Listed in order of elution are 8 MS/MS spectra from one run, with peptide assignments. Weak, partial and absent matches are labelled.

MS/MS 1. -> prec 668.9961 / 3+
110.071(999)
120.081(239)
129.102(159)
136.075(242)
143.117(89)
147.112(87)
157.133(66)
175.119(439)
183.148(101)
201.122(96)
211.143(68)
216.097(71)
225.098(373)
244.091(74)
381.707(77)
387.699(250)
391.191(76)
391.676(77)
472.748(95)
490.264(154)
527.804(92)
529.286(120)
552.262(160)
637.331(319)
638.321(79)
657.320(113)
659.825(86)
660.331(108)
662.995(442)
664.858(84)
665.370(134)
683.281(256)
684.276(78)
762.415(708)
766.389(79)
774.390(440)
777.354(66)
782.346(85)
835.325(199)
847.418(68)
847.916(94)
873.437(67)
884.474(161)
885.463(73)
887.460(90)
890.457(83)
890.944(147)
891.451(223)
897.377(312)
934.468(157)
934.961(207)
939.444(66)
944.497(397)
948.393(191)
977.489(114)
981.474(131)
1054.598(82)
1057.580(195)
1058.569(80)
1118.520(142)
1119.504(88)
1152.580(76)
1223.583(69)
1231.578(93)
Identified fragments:
| m/z | ion |
|---|---|
| 175.119 | y1 +R |
| 391.191 | y3 +TD |
| 490.264 | y4 +V |
| 637.331 | y5 +F |
| 774.390 | y6 +H |
| 387.699 | y6 2+ |
| 887.460 | y7 +I |
| 944.497 | y8 +G |
| 472.748 | y8 2+ |
| 1057.580 | y9 +L |
| 529.286 | y9 2+ |
| 664.858 | y12 2+ +TGL |
| 847.418 | y15 2+ +YSD |
| 890.944 | y16 2+ +S |
| 934.468 | y17 2+ +S |
| 225.098 | b2 +HS |
| 835.325 | b8 |
| 948.393 | b9 +L |
| 1118.520 | b11 +LG |
| 1231.578 | b12 +I |
| 662.995 | parent-H2O 3+ |
| 201.122 | int(VT) |
| 110.071 | H immonium |
| 120.081 | F immonium |
| 136.075 | Y immonium |
| 847.916 | y15 2+ isotope |
| 891.451 | y16 2+ isotope |
| 934.961 | y17 2+ isotope |
Top hit: HSSYSDTGLLGIHFVTDR (confidence 0.99)
Mass error: -1.8 ppm | Share of listed intensity explained: 60% | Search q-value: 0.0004 | Measured neutral mass: 2003.966 Da

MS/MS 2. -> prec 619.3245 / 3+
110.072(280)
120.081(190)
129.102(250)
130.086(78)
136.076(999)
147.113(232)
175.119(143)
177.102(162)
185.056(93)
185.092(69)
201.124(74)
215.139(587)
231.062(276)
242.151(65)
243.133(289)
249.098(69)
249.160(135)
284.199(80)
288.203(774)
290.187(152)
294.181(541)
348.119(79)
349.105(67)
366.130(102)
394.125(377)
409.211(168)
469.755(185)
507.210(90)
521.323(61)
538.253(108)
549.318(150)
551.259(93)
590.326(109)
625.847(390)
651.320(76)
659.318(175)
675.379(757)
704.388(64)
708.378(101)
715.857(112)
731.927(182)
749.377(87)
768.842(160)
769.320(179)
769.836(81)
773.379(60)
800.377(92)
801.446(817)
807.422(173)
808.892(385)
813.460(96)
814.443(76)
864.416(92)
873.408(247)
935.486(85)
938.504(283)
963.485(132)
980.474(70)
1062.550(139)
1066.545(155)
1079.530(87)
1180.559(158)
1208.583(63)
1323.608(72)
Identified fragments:
| m/z | ion |
|---|---|
| 175.119 | y1 +R |
| 288.203 | y2 +I |
| 704.388 | y6 |
| 801.446 | y7 +P |
| 938.504 | y8 +H |
| 469.755 | y8 2+ |
| 590.326 | y10 2+ +LQ |
| 625.847 | y11 2+ +A |
| 675.379 | y12 2+ +V |
| 731.927 | y13 2+ +I |
| 813.460 | y14 2+ +Y |
| 231.062 | b2 +N[+0.9840]D |
| 394.125 | b3 +Y |
| 507.210 | b4 +I |
| 773.379 | b7-NH3 |
| 366.130 | a3 |
| 201.124 | int(VT) |
| 242.151 | int(LQ) |
| 284.199 | int(IVA) |
| 110.072 | H immonium |
| 136.076 | Y immonium |
Top hit: N[+0.9840]DYIVALQHPVTTDIR (confidence 0.95)
Mass error: +2.2 ppm | Share of listed intensity explained: 49% | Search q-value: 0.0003 | Measured neutral mass: 1854.952 Da

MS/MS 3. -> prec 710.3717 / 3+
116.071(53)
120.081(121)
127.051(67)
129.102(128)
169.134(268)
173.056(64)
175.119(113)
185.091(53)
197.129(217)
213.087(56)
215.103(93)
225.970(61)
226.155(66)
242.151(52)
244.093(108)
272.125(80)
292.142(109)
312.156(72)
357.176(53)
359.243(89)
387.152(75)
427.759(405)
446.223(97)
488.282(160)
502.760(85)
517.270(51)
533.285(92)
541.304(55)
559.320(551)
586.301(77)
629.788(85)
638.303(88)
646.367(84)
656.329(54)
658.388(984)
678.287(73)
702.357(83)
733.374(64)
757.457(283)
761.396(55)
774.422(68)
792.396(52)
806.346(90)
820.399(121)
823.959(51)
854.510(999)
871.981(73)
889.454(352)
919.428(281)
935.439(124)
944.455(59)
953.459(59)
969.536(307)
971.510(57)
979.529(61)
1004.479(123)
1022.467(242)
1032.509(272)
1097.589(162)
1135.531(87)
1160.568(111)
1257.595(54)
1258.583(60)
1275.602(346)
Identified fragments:
| m/z | ion |
|---|---|
| 175.119 | y1 +R |
| 359.243 | y3 +IA |
| 488.282 | y4 +E |
| 559.320 | y5 +A |
| 658.388 | y6 +V |
| 757.457 | y7 +V |
| 854.510 | y8 +P |
| 427.759 | y8 2+ |
| 969.536 | y9 +D |
| 1097.589 | y10 +Q |
| 871.981 | y15 2+ |
| 173.056 | b2 +GD |
| 272.125 | b3 +V |
| 387.152 | b4 +D |
| 678.287 | b6 +PH[+57.0215] |
| 806.346 | b7 +Q |
| 919.428 | b8 +L |
| 1032.509 | b9 +L |
| 1160.568 | b10 +Q |
| 1275.602 | b11 +D |
| 638.303 | b11 2+ |
| 541.304 | y5-H2O |
| 1257.595 | b11-H2O |
| 1258.583 | b11-NH3 |
| 629.788 | b11-NH3 2+ |
| 169.134 | int(PV-CO) |
| 185.091 | int(DP-CO) |
| 197.129 | int(PV) |
| 213.087 | int(DP) |
| 215.103 | int(DV) |
| 242.151 | int(QL) |
| 244.093 | int(QD) |
| 292.142 | int(PH[+57.0215]) |
| 312.156 | int(VDP) |
| 357.176 | int(LQD) |
| 533.285 | int(PH[+57.0215]QL) |
| 646.367 | int(PH[+57.0215]QLL) |
| 774.422 | int(PH[+57.0215]QLLQ) |
Top hit: GDVDPH[+57.0215]QLLQDPVVAEIAR (confidence 0.75)
Measured neutral mass: 2128.093 Da

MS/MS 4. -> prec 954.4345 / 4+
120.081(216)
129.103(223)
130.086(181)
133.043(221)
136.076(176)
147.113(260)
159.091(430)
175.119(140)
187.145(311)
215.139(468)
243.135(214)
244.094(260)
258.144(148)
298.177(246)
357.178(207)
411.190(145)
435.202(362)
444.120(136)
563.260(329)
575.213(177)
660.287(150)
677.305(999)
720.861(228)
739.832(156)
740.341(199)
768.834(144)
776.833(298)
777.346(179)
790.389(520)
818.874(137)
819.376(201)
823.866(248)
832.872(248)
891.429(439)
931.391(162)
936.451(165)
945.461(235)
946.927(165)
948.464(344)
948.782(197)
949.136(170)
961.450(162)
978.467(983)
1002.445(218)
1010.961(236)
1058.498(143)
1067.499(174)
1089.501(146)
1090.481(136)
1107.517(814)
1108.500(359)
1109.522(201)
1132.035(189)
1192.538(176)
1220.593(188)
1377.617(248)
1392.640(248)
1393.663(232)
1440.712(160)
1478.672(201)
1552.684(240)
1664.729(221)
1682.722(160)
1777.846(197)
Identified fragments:
| m/z | ion |
|---|---|
| 147.113 | y1 +K |
| 435.202 | y3 +C[+57.0215]Q |
| 563.260 | y4 +Q |
| 790.389 | y6 +LN |
| 891.429 | y7 +T |
| 978.467 | y8 +S |
| 1107.517 | y9 +E |
| 1220.593 | y10 +L |
| 1392.640 | y12 +N[+0.9840]G |
| 1552.684 | y13 +C[+57.0215] |
| 776.833 | y13 2+ |
| 215.139 | b2 +IT |
| 677.305 | b6 |
| 1192.538 | b11 |
| 1377.617 | b13 +GQ |
| 1478.672 | b14 +T |
| 739.832 | b14 2+ |
| 1664.729 | b15 +W |
| 832.872 | b15 2+ |
| 1777.846 | b16 +I |
| 946.927 | b17 2+ +D |
| 1010.961 | b18 2+ +Q |
| 1067.499 | b19 2+ +I |
| 1132.035 | b20 2+ +E |
| 129.103 | y1-H2O |
| 130.086 | y1-NH3 |
| 258.144 | y2-NH3 |
| 660.287 | y5-NH3 |
| 961.450 | y8-NH3 |
| 1089.501 | y9-H2O |
| 1090.481 | y9-NH3 |
| 298.177 | b3-H2O |
| 823.866 | b15-H2O 2+ |
| 1002.445 | b18-NH3 2+ |
| 1058.498 | b19-H2O 2+ |
| 187.145 | a2 |
| 243.135 | int(IE) |
| 244.094 | int(DQ) |
| 357.178 | int(IDQ) |
| 133.043 | C(cam) immonium |
| 136.076 | Y immonium |
| 159.091 | W immonium |
Top hit: ITTMTEYGHGTGQTWIDQIEC[+57.0215]N[+0.9840]GLESTLNQC[+57.0215]QK (confidence 0.85)
Mass error: +4.4 ppm | Share of listed intensity explained: 74% | Measured neutral mass: 3813.709 Da

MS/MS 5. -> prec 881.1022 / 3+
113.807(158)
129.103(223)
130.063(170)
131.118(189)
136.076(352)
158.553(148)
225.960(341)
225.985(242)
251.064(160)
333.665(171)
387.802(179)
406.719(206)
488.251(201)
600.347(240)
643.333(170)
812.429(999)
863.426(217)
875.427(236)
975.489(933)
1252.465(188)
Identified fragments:
| m/z | ion |
|---|---|
| 600.347 | y5 |
| 812.429 | y7 +PD |
| 406.719 | y7 2+ |
| 975.489 | y8 +Y |
| 488.251 | y8 2+ |
| 136.076 | Y immonium |
Top hit: LQC[+57.0215]KPFSWYLENVYPDSQIPR at M+1 (confidence 0.55)
Measured neutral mass: 2640.285 Da (M+1 peak)

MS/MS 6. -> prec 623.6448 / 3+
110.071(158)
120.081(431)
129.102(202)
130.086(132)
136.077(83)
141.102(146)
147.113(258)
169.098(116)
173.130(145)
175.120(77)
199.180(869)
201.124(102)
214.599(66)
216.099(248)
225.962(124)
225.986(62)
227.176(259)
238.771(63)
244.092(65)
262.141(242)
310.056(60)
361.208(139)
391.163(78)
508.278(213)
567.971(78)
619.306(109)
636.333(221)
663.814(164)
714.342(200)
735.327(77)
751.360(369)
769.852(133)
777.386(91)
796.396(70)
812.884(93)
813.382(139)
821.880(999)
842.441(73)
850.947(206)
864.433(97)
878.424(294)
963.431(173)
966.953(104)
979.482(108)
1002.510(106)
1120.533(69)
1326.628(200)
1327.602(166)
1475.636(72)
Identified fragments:
| m/z | ion |
|---|---|
| 147.113 | y1 +K |
| 262.141 | y2 +D |
| 361.208 | y3 +V |
| 508.278 | y4 +F |
| 636.333 | y5 +Q |
| 751.360 | y6 +D |
| 864.433 | y7 +L |
| 979.482 | y8 +D |
| 1326.628 | y11 +PD[+21.9819]L |
| 663.814 | y11 2+ |
| 714.342 | y12 2+ +T |
| 821.880 | y14 2+ +SQ |
| 878.424 | y15 2+ +L |
| 227.176 | b2 +LL |
| 777.386 | b7 |
| 129.102 | y1-H2O |
| 130.086 | y1-NH3 |
| 619.306 | y5-NH3 |
| 769.852 | y13-NH3 2+ |
| 812.884 | y14-H2O 2+ |
| 813.382 | y14-NH3 2+ |
| 199.180 | a2 |
| 173.130 | int(LS-CO) |
| 201.124 | int(LS) |
| 216.099 | int(SQ) |
| 244.092 | int(DQ) |
| 391.163 | int(DQF) |
| 120.081 | F immonium |
Top hit: LLSQTPDLDLDQFVDK with a sodium ion in place of a proton (+21.982 Da) (unlocalised) (confidence 0.90)
Measured neutral mass: 1867.913 Da

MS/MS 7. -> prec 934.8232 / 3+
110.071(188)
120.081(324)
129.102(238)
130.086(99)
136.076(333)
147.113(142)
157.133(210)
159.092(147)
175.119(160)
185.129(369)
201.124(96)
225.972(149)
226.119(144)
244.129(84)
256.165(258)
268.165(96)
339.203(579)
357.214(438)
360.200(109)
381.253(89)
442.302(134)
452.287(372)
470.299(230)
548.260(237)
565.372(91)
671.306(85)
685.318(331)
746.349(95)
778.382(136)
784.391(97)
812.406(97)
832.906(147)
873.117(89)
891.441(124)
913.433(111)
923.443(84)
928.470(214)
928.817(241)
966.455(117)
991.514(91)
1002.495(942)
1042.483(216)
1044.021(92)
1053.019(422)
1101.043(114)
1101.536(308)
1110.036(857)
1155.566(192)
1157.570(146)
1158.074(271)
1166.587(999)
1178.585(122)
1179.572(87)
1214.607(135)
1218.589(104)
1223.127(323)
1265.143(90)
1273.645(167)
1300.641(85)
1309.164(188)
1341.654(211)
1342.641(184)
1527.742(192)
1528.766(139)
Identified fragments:
| m/z | ion |
|---|---|
| 175.119 | y1 +R |
| 360.200 | y3 +AN |
| 548.260 | y5 +GM |
| 685.318 | y6 +H |
| 784.391 | y7 +V |
| 913.433 | y8 +E |
| 1042.483 | y9 +E |
| 1155.566 | y10 +L |
| 1341.654 | y11 +W |
| 1527.742 | y13 +SV |
| 832.906 | y14 2+ +H |
| 1002.495 | y17 2+ +PEL |
| 1053.019 | y18 2+ +T |
| 1110.036 | y19 2+ +N |
| 1166.587 | y20 2+ +L |
| 1223.127 | y21 2+ +I |
| 1273.645 | y22 2+ +T |
| 1309.164 | y23 2+ +A |
| 873.117 | y23 3+ |
| 185.129 | b2 +IA |
| 256.165 | b3 +A |
| 357.214 | b4 +T |
| 470.299 | b5 +I |
| 1044.021 | y18-H2O 2+ |
| 1101.043 | y19-H2O 2+ |
| 1101.536 | y19-NH3 2+ |
| 1157.570 | y20-H2O 2+ |
| 1158.074 | y20-NH3 2+ |
| 1214.607 | y21-NH3 2+ |
| 1265.143 | y22-NH3 2+ |
| 1300.641 | y23-NH3 2+ |
| 339.203 | b4-H2O |
| 452.287 | b5-H2O |
| 565.372 | b6-H2O |
| 157.133 | a2 |
| 442.302 | a5 |
| 928.817 | parent-NH3 3+ |
| 226.119 | int(AAT-H2O) |
| 244.129 | int(AAT) |
| 110.071 | H immonium |
| 159.092 | W immonium |
Top hit: IAATILNTPELHSVWLEEVHGMANR at M+1 (confidence 0.99)
Share of listed intensity explained: 77% | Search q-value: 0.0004 | Measured neutral mass: 2801.448 Da (M+1 peak)

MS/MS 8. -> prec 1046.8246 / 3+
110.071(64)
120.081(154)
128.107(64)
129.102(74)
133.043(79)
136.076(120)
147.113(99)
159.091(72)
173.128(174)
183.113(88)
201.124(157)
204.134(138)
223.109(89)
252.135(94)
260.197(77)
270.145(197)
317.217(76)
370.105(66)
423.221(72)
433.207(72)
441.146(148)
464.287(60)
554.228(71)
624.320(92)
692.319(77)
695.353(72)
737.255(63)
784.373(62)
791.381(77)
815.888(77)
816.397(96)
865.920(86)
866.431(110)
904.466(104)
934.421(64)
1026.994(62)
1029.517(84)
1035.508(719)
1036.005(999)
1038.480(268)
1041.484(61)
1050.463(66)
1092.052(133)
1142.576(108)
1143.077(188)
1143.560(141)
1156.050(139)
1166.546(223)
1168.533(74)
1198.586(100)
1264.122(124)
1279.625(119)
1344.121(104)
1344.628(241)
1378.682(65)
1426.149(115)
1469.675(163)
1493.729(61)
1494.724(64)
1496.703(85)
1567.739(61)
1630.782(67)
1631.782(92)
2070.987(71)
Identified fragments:
| m/z | ion |
|---|---|
| 147.113 | y1 +K |
| 204.134 | y2 +G |
| 317.217 | y3 +I |
| 464.287 | y4 +F |
| 624.320 | y5 +C[+57.0215] |
| 695.353 | y6 +A |
| 1166.546 | y10 |
| 1279.625 | y11 +L |
| 1378.682 | y12 +V |
| 1493.729 | y13 +D |
| 1630.782 | y14 +H |
| 815.888 | y14 2+ |
| 1035.508 | y18 2+ |
| 1092.052 | y19 2+ +L |
| 1142.576 | y20 2+ +T |
| 1264.122 | y22 2+ +DQ |
| 1344.121 | y23 2+ +C[+57.0215] |
| 201.124 | b2 +VT |
| 129.102 | y1-H2O |
| 1026.994 | y18-NH3 2+ |
| 183.113 | b2-H2O |
| 270.145 | b3-H2O |
| 433.207 | b4-H2O |
| 1050.463 | b9-H2O |
| 173.128 | a2 |
| 692.319 | int(PGWVHD) |
| 110.071 | H immonium |
| 120.081 | F immonium |
| 133.043 | C(cam) immonium |
| 136.076 | Y immonium |
| 159.091 | W immonium |
| 816.397 | y14 2+ isotope |
| 1036.005 | y18 2+ isotope |
| 1143.077 | y20 2+ isotope |
| 1344.628 | y23 2+ isotope |
| 1494.724 | y13 isotope |
| 1631.782 | y14 isotope |
Top hit: VTSYC[+57.0215]DQTLPGWVHDVLGNNWAC[+57.0215]FIGK at M+1 (confidence 0.95); alternatively VTSYC[+57.0215]DQ[+0.9840]TLPGWVHDVLGNNWAC[+57.0215]FIGK (confidence 0.05)
The 1 Da shift has two readings: isotope or deamidation.
Share of listed intensity explained: 68% | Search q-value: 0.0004 | Measured neutral mass: 3137.452 Da (M+1 peak)

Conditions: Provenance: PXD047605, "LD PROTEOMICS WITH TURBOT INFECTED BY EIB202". organism=Scophthalmus maximus. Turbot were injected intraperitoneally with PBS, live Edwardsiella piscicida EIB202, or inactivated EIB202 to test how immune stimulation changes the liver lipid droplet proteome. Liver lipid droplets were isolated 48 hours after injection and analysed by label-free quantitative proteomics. Experimental condition: material: liver lipid droplets; time: 48 hours post-injection; treatment: PBS injection (control). The sample was digested using trypsin. MS2 spectra: HCD, acquired on Q Exactive HF.